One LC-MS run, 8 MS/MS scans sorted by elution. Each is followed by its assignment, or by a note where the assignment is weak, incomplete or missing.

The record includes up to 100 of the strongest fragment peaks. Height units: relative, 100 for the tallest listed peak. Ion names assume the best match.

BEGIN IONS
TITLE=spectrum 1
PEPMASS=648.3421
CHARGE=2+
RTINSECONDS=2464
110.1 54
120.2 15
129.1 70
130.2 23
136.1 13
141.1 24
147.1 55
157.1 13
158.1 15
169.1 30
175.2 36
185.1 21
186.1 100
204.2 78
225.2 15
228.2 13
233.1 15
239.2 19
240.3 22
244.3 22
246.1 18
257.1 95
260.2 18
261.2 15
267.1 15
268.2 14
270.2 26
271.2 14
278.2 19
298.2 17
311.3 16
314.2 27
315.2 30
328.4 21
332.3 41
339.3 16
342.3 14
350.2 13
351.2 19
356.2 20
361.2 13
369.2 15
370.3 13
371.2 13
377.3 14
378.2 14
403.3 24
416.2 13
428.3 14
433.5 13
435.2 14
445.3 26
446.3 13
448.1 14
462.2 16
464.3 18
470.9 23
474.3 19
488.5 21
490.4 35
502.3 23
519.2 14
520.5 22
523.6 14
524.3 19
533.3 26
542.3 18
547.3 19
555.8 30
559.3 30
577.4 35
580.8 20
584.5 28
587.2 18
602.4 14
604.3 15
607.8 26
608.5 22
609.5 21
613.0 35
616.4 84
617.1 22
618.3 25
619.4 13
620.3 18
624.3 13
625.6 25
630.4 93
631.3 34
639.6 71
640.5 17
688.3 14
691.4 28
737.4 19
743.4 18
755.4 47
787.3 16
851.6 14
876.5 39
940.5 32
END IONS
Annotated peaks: 147.1 -> y1 +K, 204.2 -> y2 +G, 332.3 -> y3 +Q, 445.3 -> y4 +L, 755.4 -> y6 +M[Oxidation]Y, 940.5 -> y7 +K[Carbamidomethyl], 520.5 -> y8++ +V, 555.8 -> y9++ +A, 613.0 -> y10++ +N, 186.1 -> b2 +AN, 257.1 -> b3 +A, 356.2 -> b4 +V, 688.3 -> b6 +K[Carbamidomethyl]M[Oxidation], 129.1 -> y1-H2O, 314.2 -> y3-H2O, 315.2 -> y3-NH3, 428.3 -> y4-NH3, 169.1 -> b2-NH3, 339.3 -> b4-NH3, 524.3 -> b5-NH3, 158.1 -> a2, 639.6 -> p-H2O++, 136.1 -> imm. Y
Candidate: ANAVK[Carbamidomethyl]M[Oxidation]YLQGK, moderate
Precursor neutral mass: 1294.670 Da

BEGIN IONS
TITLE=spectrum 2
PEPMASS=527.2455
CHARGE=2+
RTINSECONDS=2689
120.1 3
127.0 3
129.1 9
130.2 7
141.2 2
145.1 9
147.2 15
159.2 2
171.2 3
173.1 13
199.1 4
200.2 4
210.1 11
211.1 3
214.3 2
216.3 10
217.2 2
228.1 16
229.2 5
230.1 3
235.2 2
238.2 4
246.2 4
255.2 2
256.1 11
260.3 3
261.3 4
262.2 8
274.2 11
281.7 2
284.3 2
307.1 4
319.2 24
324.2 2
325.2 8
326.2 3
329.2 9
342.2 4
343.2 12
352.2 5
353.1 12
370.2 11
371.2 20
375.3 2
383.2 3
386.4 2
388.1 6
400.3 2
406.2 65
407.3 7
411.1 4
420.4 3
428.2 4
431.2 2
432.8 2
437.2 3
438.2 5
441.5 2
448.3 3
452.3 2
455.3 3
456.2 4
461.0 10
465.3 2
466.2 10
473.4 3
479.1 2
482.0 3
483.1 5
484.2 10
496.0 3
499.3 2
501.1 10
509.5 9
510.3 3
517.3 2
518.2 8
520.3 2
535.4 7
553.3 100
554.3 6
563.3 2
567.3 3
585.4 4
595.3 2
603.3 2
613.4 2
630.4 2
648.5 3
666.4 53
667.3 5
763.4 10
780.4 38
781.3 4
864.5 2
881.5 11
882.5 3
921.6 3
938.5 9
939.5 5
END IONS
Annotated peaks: 147.2 -> y1 +K, 262.2 -> y2 +D, 319.2 -> y3 +G, 406.2 -> y4 +S, 553.3 -> y5 +F, 666.4 -> y6 +L, 780.4 -> y7 +N, 881.5 -> y8 +T, 938.5 -> y9 +G, 173.1 -> b2 +N[Deamidated]G, 274.2 -> b3 +T, 388.1 -> b4 +N, 129.1 -> y1-H2O, 535.4 -> y5-H2O, 763.4 -> y7-NH3, 864.5 -> y8-NH3, 256.1 -> b3-H2O, 370.2 -> b4-H2O, 371.2 -> b4-NH3, 484.2 -> b5-NH3, 630.4 -> b6-H2O, 145.1 -> a2, 246.2 -> a3, 120.1 -> imm. F, 407.3 -> y4 M+1, 554.3 -> y5 M+1, 667.3 -> y6 M+1, 781.3 -> y7 M+1, 882.5 -> y8 M+1, 939.5 -> y9 M+1
Candidate: N[Deamidated]GTNLFSGDK, very strong
Mods: deamidation on N1
Monoisotopic mass: 1052.4775 Da
Matched intensity: 62%
Precursor neutral mass: 1052.476 Da
Order taken from the database: none

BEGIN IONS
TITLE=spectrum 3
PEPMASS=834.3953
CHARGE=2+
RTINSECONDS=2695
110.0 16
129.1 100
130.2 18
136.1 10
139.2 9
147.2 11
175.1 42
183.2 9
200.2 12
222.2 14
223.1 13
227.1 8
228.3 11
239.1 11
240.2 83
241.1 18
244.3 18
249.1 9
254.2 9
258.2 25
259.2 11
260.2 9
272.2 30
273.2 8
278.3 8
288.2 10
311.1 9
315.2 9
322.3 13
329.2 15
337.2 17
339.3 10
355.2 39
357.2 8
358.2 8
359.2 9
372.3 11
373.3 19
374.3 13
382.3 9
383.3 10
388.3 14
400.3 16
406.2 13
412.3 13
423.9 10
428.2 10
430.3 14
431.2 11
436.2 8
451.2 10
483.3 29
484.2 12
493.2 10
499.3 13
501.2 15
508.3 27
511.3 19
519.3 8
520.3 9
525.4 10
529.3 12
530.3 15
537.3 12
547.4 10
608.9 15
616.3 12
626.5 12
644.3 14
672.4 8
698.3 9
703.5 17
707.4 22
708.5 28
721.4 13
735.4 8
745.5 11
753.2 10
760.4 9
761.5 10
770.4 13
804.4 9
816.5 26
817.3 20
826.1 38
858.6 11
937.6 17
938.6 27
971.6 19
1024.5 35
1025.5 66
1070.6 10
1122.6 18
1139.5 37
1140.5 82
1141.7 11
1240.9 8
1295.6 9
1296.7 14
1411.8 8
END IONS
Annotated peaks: 175.1 -> y1 +R, 322.3 -> y2 +F, 707.4 -> y6, 937.6 -> y8 +TE, 1024.5 -> y9 +S, 1139.5 -> y10 +N[Deamidated], 1295.6 -> y12 +GV, 258.2 -> b2 +EK, 373.3 -> b3 +D, 430.3 -> b4 +G, 529.3 -> b5 +V, 644.3 -> b6 +N[Deamidated], 1122.6 -> y10-NH3, 240.2 -> b2-H2O, 355.2 -> b3-H2O, 412.3 -> b4-H2O, 511.3 -> b5-H2O, 501.2 -> a5, 616.3 -> a6
Candidate: EKDGVN[Deamidated]STESGLQFR, weak; alternatively EKDGVNSTESGLQ[Deamidated]FR, weak
Precursor neutral mass: 1666.776 Da

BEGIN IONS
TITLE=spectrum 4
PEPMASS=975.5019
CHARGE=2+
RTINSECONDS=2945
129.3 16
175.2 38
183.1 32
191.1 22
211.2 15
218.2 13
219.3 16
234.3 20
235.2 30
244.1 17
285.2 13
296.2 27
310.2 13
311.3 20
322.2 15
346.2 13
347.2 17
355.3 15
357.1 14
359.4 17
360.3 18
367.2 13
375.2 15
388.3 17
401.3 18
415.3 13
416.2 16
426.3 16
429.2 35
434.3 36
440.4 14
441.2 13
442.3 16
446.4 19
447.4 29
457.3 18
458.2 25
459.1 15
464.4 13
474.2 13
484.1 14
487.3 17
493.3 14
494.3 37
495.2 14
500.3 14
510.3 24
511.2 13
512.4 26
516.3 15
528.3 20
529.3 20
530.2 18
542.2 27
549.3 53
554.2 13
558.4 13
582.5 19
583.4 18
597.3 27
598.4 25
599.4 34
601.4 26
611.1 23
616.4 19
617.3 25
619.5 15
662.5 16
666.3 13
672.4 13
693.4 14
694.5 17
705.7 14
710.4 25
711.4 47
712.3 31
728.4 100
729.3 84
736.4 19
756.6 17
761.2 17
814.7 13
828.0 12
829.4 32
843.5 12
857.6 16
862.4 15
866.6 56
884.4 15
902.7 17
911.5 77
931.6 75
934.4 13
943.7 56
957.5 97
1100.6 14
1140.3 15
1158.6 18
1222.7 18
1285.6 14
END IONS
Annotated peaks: 218.2 -> y2 +AK, 347.2 -> y3 +E, 494.3 -> y4 +F, 728.4 -> y6 +PH, 843.5 -> y7 +D, 1100.6 -> y9 +EK, 711.4 -> y12++ +HAL, 429.2 -> b4, 528.3 -> b5 +V, 736.4 -> b7 +HA, 710.4 -> y6-H2O, 510.3 -> b5-H2O, 191.1 -> a2, 401.3 -> a4, 500.3 -> a5, 495.2 -> y4 M+1
Candidate: M[Oxidation]APLVHALEKDPHFEAK with an M+1 precursor, very strong
Mods: oxidation on M1
Monoisotopic mass: 1947.9877 Da
Matched intensity: 18%
Precursor neutral mass: 1948.989 Da (M+1 peak)
Order taken from the database: M1-L4, H6-A7, E9-K10, P12-H13, A16-K17

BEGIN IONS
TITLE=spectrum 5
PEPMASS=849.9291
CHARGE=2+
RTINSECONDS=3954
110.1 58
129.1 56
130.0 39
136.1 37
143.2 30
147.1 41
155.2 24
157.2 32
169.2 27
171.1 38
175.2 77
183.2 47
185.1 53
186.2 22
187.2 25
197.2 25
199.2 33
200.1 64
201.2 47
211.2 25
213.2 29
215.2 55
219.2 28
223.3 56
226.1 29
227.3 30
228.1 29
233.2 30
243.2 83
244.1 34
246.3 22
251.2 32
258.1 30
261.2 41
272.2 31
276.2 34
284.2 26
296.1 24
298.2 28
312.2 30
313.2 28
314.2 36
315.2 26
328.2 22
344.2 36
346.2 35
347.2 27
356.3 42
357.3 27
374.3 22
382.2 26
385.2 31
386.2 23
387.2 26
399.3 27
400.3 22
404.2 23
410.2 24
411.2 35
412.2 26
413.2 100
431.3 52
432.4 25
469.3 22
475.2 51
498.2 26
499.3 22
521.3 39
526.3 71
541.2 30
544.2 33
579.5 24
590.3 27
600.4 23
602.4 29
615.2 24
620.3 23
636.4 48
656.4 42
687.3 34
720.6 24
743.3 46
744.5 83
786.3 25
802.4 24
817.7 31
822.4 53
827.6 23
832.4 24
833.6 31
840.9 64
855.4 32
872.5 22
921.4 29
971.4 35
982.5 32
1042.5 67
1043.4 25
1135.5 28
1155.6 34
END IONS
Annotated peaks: 147.1 -> y1 +K, 276.2 -> y2 +E, 404.2 -> y3 +Q, 475.2 -> y4 +A, 590.3 -> y5 +N[Deamidated], 687.3 -> y6 +P, 744.5 -> y7 +G, 872.5 -> y8 +Q, 971.4 -> y9 +V, 1042.5 -> y10 +A, 1155.6 -> y11 +I, 344.2 -> b3 +DDL, 431.3 -> b4 +S, 544.2 -> b5 +L, 129.1 -> y1-H2O, 387.2 -> y3-NH3, 526.3 -> b5-H2O, 840.9 -> p-H2O++, 1043.4 -> y10 M+1
Candidate: DDLSLIAVQGPN[Deamidated]AQEK, very strong
Mods: deamidation on N12
Monoisotopic mass: 1697.8472 Da
Matched intensity: 23%
Precursor neutral mass: 1697.844 Da
Order taken from the database: D1-L3

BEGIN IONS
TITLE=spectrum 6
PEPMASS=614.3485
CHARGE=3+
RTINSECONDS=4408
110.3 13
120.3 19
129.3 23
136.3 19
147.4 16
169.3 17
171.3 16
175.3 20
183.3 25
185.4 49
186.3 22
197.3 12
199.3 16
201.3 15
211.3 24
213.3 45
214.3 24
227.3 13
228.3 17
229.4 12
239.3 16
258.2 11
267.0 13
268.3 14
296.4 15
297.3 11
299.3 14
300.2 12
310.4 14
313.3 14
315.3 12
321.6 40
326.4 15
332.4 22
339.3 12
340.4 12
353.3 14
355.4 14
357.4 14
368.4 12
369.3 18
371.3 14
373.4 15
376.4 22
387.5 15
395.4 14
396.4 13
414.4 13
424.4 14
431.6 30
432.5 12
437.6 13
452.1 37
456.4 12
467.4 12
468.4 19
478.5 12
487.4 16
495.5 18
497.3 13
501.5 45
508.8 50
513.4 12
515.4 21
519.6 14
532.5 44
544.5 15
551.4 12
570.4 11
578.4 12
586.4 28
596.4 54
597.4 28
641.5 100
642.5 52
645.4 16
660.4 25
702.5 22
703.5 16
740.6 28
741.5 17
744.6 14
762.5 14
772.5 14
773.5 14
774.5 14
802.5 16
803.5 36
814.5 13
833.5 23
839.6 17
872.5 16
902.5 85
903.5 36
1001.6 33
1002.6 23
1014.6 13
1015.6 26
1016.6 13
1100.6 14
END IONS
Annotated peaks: 332.4 -> y3 +NAK, 544.5 -> y5 +LV, 641.5 -> y6 +P, 740.6 -> y7 +V, 839.6 -> y8 +V, 660.4 -> b5, 773.5 -> b6 +L, 387.5 -> b6++, 902.5 -> b7 +E, 452.1 -> b7++, 1001.6 -> b8 +V, 501.5 -> b8++, 1100.6 -> b9 +V, 642.5 -> y6 M+1, 741.5 -> y7 M+1, 903.5 -> b7 M+1, 1002.6 -> b8 M+1
Candidate: QRYPDLEVVVPLVNAK with an M+1 precursor, very strong
Mods: none
Monoisotopic mass: 1839.0254 Da
Matched intensity: 27%
Precursor neutral mass: 1840.024 Da (M+1 peak)
Order taken from the database: Q1-D5, L12-V13, N14-K16

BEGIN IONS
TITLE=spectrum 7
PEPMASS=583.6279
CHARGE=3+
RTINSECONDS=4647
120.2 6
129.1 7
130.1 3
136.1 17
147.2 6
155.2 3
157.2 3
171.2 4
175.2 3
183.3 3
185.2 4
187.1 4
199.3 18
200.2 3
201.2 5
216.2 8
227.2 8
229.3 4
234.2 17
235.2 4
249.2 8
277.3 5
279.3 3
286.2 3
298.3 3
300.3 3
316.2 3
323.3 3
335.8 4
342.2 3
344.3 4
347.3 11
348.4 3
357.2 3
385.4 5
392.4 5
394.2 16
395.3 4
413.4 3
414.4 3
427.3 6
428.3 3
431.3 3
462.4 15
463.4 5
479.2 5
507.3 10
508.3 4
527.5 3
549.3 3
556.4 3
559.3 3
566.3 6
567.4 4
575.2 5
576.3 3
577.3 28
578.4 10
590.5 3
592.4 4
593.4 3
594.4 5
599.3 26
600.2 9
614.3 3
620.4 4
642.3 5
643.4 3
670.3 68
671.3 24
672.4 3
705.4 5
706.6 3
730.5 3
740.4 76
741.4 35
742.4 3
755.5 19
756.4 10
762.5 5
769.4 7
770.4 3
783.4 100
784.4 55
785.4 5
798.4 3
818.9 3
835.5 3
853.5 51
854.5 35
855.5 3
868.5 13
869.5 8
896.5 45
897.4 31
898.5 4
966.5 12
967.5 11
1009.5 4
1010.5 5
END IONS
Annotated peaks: 147.2 -> y1 +K, 234.2 -> y2 +S, 347.3 -> y3 +L, 462.4 -> y4 +D, 577.3 -> y5 +D, 740.4 -> y6 +Y, 853.5 -> y7 +I, 966.5 -> y8 +I, 298.3 -> b2 +[Delta:H(2)C(2)]-DR, 599.3 -> b5 +GED, 670.3 -> b6 +A, 783.4 -> b7 +L, 896.5 -> b8 +I, 1009.5 -> b9 +I, 129.1 -> y1-H2O, 216.2 -> y2-H2O, 559.3 -> y5-H2O, 755.5 -> a7, 868.5 -> a8, 136.1 -> imm. Y, 463.4 -> y4 M+1, 578.4 -> y5 M+1, 600.2 -> b5 M+1, 671.3 -> b6 M+1, 741.4 -> y6 M+1, 784.4 -> b7 M+1, 854.5 -> y7 M+1, 897.4 -> b8 M+1
Candidate: [Delta:H(2)C(2)]-DRGEDALIIYDDLSK, moderate
Precursor neutral mass: 1747.862 Da

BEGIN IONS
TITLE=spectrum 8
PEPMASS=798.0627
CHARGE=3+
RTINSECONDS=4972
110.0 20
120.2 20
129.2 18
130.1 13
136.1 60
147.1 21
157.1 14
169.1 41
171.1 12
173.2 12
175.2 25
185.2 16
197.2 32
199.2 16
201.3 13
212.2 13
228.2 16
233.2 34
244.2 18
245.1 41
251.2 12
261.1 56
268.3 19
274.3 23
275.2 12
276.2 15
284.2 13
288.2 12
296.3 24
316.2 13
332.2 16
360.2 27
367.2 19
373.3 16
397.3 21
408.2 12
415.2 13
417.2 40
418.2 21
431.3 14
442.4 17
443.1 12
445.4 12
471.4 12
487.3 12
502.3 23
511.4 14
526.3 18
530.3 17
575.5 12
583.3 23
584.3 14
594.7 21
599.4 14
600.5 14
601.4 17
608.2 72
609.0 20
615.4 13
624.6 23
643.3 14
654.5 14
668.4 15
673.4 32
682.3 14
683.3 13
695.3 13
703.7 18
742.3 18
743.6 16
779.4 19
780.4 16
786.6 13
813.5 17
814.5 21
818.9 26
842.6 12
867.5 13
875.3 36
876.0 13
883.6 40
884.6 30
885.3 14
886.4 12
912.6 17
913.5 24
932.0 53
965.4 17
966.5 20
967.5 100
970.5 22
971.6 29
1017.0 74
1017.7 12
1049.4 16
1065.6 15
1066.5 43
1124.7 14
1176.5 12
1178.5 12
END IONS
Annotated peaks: 175.2 -> y1 +R, 274.3 -> y2 +V, 502.3 -> y4 +VE, 673.4 -> y6 +GN, 818.9 -> y13++, 875.3 -> y14++ +I, 932.0 -> y15++ +L, 967.5 -> y16++ +A, 1017.0 -> y17++ +V, 1066.5 -> y18++ +V, 261.1 -> b2 +YP, 360.2 -> b3 +V, 530.3 -> b5 +VA, 643.3 -> b6 +L, 157.1 -> y1-H2O, 233.2 -> a2, 332.2 -> a3, 136.1 -> imm. Y
Candidate: YPVVALITEW[Dioxidation]RDEDGNVEVR, strong
Mods: dioxidation on W10
Monoisotopic mass: 2391.1707 Da
Matched intensity: 31%
Precursor neutral mass: 2391.166 Da
Order taken from the database: Y1-P2, T8-D14, G15-N16, V17-E18

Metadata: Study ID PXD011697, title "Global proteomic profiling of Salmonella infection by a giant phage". Conditions of this sample: organism: Salmonella enterica serovar Typhimurium; material: cells; medium: M9CA medium with glucose. The proteins had been digested by trypsin. The measurements were made on Orbitrap Fusion Lumos. The fragment scans are low resolution (about ±0.5 m/z).